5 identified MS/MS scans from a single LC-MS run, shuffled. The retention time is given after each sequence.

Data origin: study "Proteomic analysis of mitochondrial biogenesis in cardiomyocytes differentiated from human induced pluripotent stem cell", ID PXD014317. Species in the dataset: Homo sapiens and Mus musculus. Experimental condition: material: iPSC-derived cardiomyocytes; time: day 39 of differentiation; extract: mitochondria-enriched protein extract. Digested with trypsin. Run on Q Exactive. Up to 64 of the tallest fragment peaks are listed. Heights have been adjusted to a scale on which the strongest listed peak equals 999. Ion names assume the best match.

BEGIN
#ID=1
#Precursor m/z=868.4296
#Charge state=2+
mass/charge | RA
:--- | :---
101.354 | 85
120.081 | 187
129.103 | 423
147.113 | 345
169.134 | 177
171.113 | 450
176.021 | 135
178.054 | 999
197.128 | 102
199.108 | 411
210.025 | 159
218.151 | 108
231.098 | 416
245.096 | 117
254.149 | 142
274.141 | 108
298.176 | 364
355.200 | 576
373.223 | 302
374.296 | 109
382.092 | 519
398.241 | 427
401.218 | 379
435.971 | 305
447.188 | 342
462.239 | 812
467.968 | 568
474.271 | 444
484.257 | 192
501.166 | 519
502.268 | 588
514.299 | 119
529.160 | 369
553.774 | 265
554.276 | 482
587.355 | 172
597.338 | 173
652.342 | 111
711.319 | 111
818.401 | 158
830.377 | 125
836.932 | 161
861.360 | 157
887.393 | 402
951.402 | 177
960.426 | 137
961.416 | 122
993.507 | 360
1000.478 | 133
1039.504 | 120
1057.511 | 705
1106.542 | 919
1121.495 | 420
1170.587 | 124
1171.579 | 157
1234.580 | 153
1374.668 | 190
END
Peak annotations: y1 +K 147.11, y2 +A 218.15, y4 +PM[+15.9949] 462.24, y9 951.40, y12 +IGL 1234.58, b2 +TP 199.11, b3 +V 298.18, b4 +G 355.20, b5 +F 502.27, y1-H2O 129.10, y4-CH4SO 398.24, y11-CH4SO 1057.51, b5-H2O 484.26, b6-H2O 597.34, a2 171.11, a5 474.27, internal-PVG 254.15, internal-PVGF 401.22, Imm-F 120.08
Ranked matches:
1) TPVGFIGLGNM[+15.9949]GNPM[+15.9949]AK (confidence 0.99)
Recorded at 108.3 min

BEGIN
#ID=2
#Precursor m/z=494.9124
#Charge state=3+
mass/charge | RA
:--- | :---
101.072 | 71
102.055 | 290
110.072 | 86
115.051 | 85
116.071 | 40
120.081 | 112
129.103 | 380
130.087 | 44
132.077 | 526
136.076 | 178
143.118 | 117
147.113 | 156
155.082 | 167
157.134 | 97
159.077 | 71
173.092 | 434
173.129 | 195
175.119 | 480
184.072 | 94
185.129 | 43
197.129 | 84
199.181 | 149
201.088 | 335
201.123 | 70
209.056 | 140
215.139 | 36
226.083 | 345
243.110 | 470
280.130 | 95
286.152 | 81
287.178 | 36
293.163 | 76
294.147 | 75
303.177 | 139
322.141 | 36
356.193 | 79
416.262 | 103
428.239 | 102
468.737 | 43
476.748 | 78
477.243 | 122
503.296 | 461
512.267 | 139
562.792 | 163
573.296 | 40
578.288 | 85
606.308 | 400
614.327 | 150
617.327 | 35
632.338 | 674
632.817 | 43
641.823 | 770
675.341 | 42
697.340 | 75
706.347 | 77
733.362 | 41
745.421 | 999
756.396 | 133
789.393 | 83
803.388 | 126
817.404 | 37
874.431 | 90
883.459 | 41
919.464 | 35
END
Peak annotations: y1 +R 175.12, y4(2+) +LRE 287.18, y8(2+) 512.27, y9(2+) +T 562.79, y10(2+) +S 606.31, y11(2+) +A 641.82, y12(2+) +E 706.35, b2 +AE 201.09, y2-H2O 286.15, y6-NH3 756.40, y7-NH3 919.46, y11-H2O(2+) 632.82, y12-H2O(2+) 697.34, a2 173.09, internal-SYA 322.14, Imm-E 102.06, Imm-Y 136.08
Ranked matches:
1) AEASTSYAELRER (confidence 0.99)
Recorded at 58.2 min

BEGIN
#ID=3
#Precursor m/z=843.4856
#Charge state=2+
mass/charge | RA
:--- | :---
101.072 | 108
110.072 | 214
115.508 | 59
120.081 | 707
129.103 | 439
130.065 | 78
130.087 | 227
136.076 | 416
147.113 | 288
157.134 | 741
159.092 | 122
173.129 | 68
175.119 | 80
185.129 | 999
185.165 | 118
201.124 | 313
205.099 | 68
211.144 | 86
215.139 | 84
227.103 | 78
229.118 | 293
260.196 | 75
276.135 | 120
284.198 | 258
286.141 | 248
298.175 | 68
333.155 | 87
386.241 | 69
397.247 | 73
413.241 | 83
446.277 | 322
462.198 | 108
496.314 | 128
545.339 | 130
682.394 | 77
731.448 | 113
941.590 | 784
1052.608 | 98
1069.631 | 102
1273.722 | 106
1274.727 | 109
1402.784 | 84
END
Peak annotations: y1 +K 147.11, y2 +L 260.20, y3 +W 446.28, y4 +V 545.34, y6 +SV 731.45, y8 +PI 941.59, y9 +Q 1069.63, y11 +GF 1273.72, y12 +E 1402.78, b2 +AI 185.13, b3 +V 284.20, b4 +E 413.24, y1-H2O 129.10, y1-NH3 130.09, y9-NH3 1052.61, a2 157.13, internal-IS-CO 173.13, internal-IS 201.12, internal-GF 205.10, internal-PI 211.14, internal-VE 229.12, internal-FQ 276.14, internal-VEG 286.14, internal-PIS 298.18, internal-GFQ 333.16, internal-PISV 397.25, internal-EGFQ 462.20, internal-PISVV 496.31, internal-PISVVW 682.39, Imm-Q 101.07, Imm-F 120.08, Imm-W 159.09, y11 13C 1274.73
Ranked matches:
1) AIVEGFQPISVVWLK (confidence 0.99)
Recorded at 171.4 min

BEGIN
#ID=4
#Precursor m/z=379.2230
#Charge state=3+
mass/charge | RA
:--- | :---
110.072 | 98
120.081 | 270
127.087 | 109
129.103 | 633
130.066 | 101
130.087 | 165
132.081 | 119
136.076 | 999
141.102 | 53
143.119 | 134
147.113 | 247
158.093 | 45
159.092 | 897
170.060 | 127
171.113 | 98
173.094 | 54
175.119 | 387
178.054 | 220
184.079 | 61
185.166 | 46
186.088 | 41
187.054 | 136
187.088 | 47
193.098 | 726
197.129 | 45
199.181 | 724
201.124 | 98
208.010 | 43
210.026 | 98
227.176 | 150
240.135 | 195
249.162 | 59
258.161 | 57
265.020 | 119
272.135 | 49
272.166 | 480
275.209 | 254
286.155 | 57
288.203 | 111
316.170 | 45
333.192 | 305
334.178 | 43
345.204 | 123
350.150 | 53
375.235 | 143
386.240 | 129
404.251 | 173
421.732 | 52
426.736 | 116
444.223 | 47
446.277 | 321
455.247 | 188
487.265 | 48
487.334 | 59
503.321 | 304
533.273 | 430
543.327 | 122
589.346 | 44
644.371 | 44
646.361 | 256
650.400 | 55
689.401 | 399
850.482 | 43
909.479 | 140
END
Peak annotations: y1 +K 147.11, y2 +K 275.21, y3 +E 404.25, y4 +V 503.32, y5 +W 689.40, y5(2+) 345.20, y6(2+) +Y 426.74, y7 +G 909.48, y7(2+) 455.25, b2 +II 227.18, y1-H2O 129.10, y1-NH3 130.09, y3-H2O 386.24, a2 199.18, internal-IG-CO 143.12, internal-IG 171.11, internal-WV-CO 258.16, internal-WV 286.16, internal-IGY 334.18, internal-YW 350.15, Imm-Y 136.08, Imm-W 159.09
Ranked matches:
1) IIGYWVEKK (confidence 0.99)
Recorded at 80.8 min

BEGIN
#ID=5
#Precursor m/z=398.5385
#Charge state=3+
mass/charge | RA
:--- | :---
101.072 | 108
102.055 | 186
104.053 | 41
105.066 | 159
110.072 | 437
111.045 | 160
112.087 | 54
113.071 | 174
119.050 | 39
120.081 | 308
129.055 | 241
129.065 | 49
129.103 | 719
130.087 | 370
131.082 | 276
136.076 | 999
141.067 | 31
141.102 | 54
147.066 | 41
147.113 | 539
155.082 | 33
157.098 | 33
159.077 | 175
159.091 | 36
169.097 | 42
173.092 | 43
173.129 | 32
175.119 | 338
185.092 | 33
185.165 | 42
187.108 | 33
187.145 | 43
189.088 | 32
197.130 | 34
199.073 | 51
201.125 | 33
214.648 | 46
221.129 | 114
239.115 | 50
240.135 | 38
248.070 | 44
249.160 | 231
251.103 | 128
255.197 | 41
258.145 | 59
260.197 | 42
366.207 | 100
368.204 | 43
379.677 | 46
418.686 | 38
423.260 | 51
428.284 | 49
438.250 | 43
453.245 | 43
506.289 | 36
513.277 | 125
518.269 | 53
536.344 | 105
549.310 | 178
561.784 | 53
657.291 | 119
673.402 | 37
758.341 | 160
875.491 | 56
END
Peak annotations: y1 +K 147.11, y2 +I 260.20, y3 +Y 423.26, y4 +L 536.34, y5 +H 673.40, y7 +TT 875.49, y7(2+) 438.25, y8(2+) +C[+57.0215] 518.27, y9(2+) +S 561.78, b2 +AS 159.08, y1-H2O 129.10, y1-NH3 130.09, b2-H2O 141.07, a2 131.08, internal-TH 239.12, internal-SC[+57.0215] 248.07, internal-TTHL 453.25, Imm-H 110.07, Imm-Y 136.08
Ranked matches:
1) ASC[+57.0215]TTHLYIK (confidence 0.99)
Recorded at 48.6 min